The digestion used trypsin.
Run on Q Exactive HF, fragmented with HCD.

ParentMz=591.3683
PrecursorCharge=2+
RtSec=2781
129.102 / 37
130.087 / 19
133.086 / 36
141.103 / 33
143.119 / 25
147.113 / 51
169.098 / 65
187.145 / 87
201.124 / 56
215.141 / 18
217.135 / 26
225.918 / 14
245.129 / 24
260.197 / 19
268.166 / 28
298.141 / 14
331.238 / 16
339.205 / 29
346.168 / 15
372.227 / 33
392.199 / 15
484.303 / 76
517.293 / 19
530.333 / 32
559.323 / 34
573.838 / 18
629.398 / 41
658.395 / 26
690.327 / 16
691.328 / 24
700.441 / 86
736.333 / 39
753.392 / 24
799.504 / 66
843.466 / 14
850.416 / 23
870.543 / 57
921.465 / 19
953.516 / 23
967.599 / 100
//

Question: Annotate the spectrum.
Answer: 530.333 = y4, 629.398 = y5, 700.441 = y6, 799.504 = y7, 870.543 = y8, 967.599 = y9, 484.303 = y9(2+), 215.141 = b2, 187.145 = a2, 141.103 = internal PA-CO, 169.098 = internal PA, 268.166 = internal PAV, 339.205 = internal PAVA

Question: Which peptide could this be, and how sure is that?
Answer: TLPAVAVLLER
Estimated confidence: secure
Alternatives: none in contention

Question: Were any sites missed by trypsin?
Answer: No site was missed.